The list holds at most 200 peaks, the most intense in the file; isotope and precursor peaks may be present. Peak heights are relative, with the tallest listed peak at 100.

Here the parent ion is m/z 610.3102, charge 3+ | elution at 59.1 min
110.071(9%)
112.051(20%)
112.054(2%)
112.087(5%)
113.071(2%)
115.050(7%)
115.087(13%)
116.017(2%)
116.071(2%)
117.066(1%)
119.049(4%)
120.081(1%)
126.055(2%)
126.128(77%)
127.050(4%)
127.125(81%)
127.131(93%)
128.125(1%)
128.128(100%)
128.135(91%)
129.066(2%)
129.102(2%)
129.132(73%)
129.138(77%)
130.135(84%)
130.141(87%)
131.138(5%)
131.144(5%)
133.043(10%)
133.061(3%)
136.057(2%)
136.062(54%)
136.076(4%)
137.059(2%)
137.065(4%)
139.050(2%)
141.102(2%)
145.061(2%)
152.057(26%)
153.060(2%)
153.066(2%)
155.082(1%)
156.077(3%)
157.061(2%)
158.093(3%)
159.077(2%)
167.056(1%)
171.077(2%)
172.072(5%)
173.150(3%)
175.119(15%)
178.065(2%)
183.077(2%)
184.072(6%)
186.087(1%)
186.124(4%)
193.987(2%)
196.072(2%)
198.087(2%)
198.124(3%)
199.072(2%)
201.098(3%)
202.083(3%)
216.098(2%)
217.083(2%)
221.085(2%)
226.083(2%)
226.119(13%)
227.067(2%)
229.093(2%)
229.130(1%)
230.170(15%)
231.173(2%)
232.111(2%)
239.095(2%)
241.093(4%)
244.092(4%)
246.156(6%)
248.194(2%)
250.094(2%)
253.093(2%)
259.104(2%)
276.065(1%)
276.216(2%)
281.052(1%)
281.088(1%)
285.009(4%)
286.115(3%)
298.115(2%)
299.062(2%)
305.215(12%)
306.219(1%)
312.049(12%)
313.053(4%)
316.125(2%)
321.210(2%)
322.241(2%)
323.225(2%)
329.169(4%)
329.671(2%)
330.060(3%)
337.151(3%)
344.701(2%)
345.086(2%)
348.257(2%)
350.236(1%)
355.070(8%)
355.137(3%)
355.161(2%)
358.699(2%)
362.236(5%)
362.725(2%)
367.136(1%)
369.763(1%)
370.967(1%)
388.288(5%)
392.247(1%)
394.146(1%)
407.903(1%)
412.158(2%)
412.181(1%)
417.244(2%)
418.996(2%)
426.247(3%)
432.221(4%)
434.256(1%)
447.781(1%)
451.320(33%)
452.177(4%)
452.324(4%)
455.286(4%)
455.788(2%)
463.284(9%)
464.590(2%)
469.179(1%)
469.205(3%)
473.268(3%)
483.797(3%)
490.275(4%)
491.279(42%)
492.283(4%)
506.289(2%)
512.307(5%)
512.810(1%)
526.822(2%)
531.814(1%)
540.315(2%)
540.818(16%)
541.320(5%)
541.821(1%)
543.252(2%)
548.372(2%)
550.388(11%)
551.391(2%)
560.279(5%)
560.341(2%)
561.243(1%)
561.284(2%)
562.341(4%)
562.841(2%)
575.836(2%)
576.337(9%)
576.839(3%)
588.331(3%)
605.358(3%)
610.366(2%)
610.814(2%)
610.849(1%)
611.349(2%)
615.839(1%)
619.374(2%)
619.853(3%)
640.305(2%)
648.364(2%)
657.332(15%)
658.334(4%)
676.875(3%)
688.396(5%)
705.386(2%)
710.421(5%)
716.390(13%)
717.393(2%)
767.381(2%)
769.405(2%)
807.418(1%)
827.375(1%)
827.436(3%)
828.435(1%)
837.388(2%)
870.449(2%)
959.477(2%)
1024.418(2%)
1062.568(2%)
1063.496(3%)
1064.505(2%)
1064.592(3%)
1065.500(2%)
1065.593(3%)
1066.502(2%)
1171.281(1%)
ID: (tmtpro)-GEPQQDC(cam)C(cam)VK(tmtpro)
Match probability: 99%
Molecular formula: C63[13C]14H127N17[15N]4O25S2
Monoisotopic mass: 1827.9104 Da
Precursor mass error: -0.9 ppm
Matched intensity: 62%
Cleavages seen: 8 of 9
Source protein: Histone-lysine N-methyltransferase EHMT1 (EHMT1, Q9H9B1)
Position in protein: 13-22
Protein's organism: Homo sapiens
Precursor neutral mass: 1827.909 Da
Ions assigned: 126.128 [tag reporter] | 127.125 [tag reporter] | 127.131 [tag reporter] | 128.125 [tag reporter] | 128.128 [tag reporter] | 128.135 [tag reporter] | 129.132 [tag reporter] | 129.138 [tag reporter] | 130.135 [tag reporter] | 130.141 [tag reporter] | 131.138 [tag reporter] | 131.144 [tag reporter] | 133.043 [imm(C(cam))] | 305.215 [cleaved tag] | 306.219 [cleaved tag isotope] | 337.151 [int EPQ-H2O] | 355.161 [int EPQ] | 362.236 [b(1)] | 451.320 [y(1)] | 452.324 [y(1) isotope] | 463.284 [a(2)] | 469.205 [int PQQD] | 473.268 [b(2)-H2O] | 491.279 [b(2)] | 492.283 [b(2) isotope] | 550.388 [y(2)] | 551.391 [y(2) isotope] | 560.341 [a(3)] | 588.331 [b(3)] | 688.396 [a(4)] | 710.421 [y(3)] | 716.390 [b(4)] | 717.393 [b(4) isotope] | 870.449 [y(4)] | 959.477 [b(6)]

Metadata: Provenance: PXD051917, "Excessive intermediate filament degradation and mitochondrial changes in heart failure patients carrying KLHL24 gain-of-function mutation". Sample from Homo sapiens. Protein cleavage by trypsin. Instrument and fragmentation method: Orbitrap Exploris 480, HCD.